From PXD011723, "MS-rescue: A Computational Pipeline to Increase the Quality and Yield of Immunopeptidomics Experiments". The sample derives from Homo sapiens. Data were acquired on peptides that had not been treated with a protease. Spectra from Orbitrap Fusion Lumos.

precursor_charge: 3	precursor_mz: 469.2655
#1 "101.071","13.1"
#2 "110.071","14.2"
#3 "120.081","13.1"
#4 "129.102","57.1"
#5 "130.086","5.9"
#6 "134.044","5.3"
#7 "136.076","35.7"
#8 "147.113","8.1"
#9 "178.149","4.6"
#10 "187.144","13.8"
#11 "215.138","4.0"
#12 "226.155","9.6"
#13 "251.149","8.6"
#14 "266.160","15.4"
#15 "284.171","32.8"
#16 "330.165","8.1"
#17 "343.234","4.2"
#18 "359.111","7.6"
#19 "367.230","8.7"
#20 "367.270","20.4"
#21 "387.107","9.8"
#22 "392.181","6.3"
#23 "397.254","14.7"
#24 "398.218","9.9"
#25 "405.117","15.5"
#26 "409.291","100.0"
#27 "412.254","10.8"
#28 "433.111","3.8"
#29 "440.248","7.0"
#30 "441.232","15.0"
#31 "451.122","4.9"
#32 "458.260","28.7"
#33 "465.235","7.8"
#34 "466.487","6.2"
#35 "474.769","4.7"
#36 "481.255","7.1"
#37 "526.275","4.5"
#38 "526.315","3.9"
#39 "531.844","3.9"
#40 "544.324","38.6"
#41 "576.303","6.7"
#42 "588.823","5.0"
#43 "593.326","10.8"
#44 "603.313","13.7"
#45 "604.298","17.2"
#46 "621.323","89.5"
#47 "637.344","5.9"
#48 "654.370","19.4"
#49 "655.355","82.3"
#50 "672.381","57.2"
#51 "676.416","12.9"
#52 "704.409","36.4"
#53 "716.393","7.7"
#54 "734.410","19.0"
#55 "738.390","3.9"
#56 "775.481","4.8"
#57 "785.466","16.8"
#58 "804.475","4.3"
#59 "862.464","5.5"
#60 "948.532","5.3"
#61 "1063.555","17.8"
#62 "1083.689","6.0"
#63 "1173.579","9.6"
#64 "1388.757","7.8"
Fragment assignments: immonium Q = 101.071, immonium H = 110.071, immonium F = 120.081, y1-H2O = 129.102, y1-NH3 = 130.086, immonium Y = 136.076, y1 = 147.113, internal TI-CO = 187.144, internal TI = 215.138, internal LH = 251.149, y2-H2O = 266.160, y2 = 284.171, internal TID = 330.165, b3 = 343.234, internal IDY = 392.181, y3 = 397.254, internal FLH = 398.218, b4-H2O = 440.248, b4-NH3 = 441.232, b4 = 458.260, y7^2 = 474.769, internal QFLH = 526.275, y4-H2O = 526.315, y4 = 544.324, y9^2 = 588.823, a5 = 593.326, b5-H2O = 603.313, b5-NH3 = 604.298, b5 = 621.323, y5-NH3 = 655.355, y5 = 672.381, b6-H2O = 716.393, b6 = 734.410, y6 = 785.466, b7 = 862.464, y7 = 948.532, y8 = 1063.555
Possible peptides:
1. KTIDYIQFLHK [99%]
Modifications: none
Chemical formula: C67H104N16O17
Error: -1.3 ppm
Matched intensity: 68%
Bonds covered: 9 of 10
From protein: Max-like protein X (MLX, Q9UH92)
Protein's organism: Homo sapiens